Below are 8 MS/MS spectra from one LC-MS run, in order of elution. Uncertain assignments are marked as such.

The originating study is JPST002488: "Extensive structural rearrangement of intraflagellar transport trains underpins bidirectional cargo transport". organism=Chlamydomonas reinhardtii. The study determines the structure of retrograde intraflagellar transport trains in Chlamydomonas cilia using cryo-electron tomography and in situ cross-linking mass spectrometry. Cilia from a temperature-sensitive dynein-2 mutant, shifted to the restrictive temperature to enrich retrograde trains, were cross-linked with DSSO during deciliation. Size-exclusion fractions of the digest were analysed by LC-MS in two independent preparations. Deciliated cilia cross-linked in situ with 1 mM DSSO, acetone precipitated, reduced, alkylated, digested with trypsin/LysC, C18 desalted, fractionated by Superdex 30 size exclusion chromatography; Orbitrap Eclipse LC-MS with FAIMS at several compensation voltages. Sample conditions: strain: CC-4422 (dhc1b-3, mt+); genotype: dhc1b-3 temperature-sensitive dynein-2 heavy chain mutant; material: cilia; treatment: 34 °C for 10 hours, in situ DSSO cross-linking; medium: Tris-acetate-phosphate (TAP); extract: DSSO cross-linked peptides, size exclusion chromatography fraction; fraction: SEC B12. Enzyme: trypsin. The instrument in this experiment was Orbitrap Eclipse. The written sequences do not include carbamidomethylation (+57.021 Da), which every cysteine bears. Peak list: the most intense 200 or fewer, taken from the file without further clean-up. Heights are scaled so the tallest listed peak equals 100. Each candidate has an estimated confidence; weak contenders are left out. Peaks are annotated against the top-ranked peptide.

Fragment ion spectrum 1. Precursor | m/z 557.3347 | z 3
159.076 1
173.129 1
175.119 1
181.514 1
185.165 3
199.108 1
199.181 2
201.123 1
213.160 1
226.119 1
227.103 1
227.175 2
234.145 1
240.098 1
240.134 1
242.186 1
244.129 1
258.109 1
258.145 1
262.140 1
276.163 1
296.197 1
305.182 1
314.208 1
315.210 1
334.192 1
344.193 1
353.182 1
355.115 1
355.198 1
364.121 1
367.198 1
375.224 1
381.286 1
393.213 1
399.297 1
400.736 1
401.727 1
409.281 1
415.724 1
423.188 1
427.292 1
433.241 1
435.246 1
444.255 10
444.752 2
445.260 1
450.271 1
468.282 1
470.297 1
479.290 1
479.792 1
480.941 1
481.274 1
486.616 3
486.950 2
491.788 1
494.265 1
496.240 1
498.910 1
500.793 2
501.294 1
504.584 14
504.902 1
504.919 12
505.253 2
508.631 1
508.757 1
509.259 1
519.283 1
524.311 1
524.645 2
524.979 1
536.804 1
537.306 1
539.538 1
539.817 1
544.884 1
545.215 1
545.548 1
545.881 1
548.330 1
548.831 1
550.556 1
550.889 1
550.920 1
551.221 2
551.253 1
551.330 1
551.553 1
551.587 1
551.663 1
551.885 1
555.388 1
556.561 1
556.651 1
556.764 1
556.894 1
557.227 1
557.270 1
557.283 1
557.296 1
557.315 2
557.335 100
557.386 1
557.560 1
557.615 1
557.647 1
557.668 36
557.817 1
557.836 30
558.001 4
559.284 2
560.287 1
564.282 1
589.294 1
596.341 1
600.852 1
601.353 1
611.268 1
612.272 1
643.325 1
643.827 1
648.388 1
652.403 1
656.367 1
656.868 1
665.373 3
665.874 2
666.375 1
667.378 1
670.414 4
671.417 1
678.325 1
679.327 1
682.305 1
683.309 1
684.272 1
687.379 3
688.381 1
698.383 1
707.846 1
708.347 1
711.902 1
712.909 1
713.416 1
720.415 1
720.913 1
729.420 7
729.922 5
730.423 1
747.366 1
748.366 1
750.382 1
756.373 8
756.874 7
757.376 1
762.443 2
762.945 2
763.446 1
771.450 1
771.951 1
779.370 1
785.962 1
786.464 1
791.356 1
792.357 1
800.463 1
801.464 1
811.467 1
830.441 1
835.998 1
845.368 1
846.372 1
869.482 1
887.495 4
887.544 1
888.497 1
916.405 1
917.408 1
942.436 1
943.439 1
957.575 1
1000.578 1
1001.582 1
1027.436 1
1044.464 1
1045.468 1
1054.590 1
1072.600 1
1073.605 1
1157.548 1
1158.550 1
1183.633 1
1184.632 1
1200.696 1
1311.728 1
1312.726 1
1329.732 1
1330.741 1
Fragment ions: none
Proposed sequence: none found

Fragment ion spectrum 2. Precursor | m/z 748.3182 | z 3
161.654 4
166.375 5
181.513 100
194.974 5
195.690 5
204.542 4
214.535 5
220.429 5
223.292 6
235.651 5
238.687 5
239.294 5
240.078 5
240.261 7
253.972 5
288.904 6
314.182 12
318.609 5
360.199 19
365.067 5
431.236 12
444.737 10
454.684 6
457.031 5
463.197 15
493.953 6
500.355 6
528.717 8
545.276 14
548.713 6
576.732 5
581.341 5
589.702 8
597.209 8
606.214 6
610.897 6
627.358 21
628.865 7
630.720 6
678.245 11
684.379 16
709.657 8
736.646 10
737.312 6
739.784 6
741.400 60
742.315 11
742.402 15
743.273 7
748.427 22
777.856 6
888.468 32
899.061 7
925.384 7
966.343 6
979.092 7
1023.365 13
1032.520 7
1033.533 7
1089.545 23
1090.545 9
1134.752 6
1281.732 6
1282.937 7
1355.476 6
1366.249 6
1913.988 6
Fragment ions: none
Proposed sequence: unidentified

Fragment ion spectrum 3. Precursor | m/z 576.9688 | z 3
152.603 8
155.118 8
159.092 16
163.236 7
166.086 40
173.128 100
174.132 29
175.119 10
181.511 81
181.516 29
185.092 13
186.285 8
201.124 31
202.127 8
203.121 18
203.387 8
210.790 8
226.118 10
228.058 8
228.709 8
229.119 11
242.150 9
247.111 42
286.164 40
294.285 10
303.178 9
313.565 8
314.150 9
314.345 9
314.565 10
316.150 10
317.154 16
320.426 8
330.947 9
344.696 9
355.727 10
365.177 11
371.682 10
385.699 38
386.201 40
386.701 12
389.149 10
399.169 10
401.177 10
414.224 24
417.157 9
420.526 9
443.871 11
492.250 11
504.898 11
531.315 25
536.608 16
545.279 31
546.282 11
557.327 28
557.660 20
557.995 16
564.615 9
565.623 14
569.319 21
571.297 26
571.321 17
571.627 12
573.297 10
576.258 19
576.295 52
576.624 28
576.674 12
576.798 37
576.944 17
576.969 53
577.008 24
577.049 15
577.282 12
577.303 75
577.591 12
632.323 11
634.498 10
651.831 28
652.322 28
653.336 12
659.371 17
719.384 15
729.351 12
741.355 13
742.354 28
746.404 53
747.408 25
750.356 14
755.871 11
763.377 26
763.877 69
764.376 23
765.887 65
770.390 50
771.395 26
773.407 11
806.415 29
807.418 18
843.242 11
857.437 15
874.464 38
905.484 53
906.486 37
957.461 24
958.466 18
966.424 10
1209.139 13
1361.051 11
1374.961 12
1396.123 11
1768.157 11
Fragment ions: y5 at 531.315 | y6 at 659.371 | y7 at 746.404 | y8 at 874.464 | b2 at 185.092 | b7 at 742.354 | b7(2+) at 371.682 | b9(2+) at 492.250 | y8-17 at 857.437 | prec-17(3+) at 571.297 | prec(3+) at 576.969 | Imm-W at 159.092 | prec-17(3+) iso1 at 571.627 | y7 iso1 at 747.408
Proposed sequence: SPDKAGWLQSQGDVIK
Confidence: very likely
Calculated monoisotopic mass: 1727.8842 Da
Mass error: +0.2 ppm
Intensity explained: 15%
Backbone bonds with an ion: 6 of 15
Source protein: Uncharacterized protein (CHLRE_12g548900v5, A0A2K3D6B3)

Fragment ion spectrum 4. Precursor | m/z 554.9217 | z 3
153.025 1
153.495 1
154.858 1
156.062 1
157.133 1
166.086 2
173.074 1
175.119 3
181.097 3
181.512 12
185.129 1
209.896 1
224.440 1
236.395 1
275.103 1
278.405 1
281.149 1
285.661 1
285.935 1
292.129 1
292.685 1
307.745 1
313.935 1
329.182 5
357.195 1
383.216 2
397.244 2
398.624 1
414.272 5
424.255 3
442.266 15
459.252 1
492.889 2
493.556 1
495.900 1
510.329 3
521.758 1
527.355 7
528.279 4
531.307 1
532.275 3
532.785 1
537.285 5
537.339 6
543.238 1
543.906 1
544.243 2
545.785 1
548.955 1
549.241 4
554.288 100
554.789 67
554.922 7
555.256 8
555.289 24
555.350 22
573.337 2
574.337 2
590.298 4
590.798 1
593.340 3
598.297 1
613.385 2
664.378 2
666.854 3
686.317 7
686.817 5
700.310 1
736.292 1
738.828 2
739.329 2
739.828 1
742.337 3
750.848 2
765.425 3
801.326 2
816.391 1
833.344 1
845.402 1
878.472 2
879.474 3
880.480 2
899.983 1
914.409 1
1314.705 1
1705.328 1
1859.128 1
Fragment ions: y6 at 801.326 | y7 at 914.409 | y8(2+) at 521.758 | y11(2+) at 686.317 | b2 at 292.129 | b2-17 at 275.103 | b7-17 at 845.402 | prec-17(3+) at 549.241 | prec(3+) at 554.922 | prec(3+) iso1 at 555.256 | y11(2+) iso1 at 686.817
Proposed sequence: YQDVDKLYDNMKM
Confidence: very likely
Calculated monoisotopic mass: 1661.7429 Da
Mass error: +0.2 ppm
Intensity explained: 9%
Backbone bonds with an ion: 4 of 12
Source protein: CpSecY (CHLRE_16g681900v5, A0A2K3CV14)

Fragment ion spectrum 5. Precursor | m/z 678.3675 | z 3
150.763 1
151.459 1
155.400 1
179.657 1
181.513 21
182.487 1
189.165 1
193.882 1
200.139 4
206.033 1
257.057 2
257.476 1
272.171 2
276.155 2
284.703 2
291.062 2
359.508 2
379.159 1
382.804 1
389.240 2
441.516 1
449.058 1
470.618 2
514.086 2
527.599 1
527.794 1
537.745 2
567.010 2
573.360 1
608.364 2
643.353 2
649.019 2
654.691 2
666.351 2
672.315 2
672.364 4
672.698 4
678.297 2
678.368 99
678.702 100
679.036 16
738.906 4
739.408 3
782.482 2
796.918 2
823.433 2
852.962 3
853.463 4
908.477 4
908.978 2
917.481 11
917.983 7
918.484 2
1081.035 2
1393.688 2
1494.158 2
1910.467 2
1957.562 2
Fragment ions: none
Proposed sequence: unknown

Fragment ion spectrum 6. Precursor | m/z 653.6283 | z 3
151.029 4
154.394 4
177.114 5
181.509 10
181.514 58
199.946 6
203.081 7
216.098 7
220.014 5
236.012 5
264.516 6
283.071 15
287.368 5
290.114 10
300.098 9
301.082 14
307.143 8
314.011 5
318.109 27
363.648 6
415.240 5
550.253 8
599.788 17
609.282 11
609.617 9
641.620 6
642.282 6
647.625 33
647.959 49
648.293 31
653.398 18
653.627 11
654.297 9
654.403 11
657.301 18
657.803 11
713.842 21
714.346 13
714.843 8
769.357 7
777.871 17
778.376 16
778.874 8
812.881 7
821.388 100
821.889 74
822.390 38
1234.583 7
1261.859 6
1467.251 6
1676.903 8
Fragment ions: none
Proposed sequence: none found

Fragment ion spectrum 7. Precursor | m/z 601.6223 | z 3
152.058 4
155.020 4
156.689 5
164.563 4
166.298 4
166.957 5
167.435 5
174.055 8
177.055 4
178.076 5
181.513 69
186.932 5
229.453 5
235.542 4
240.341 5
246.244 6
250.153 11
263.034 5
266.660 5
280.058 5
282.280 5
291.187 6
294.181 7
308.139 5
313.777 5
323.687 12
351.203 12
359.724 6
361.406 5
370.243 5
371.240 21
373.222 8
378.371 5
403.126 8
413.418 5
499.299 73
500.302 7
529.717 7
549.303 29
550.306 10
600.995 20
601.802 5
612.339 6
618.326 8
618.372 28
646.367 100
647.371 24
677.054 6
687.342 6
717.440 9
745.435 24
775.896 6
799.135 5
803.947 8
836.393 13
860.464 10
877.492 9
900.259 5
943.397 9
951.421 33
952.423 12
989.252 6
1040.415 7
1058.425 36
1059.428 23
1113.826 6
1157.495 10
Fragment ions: none
Proposed sequence: unknown

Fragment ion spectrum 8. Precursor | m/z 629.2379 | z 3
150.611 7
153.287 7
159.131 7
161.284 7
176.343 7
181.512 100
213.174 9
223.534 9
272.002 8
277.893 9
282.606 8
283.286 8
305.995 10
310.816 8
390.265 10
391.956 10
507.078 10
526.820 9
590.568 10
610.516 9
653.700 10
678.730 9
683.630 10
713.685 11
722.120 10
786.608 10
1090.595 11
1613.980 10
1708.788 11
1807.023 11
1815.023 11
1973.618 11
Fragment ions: none
Proposed sequence: no confident match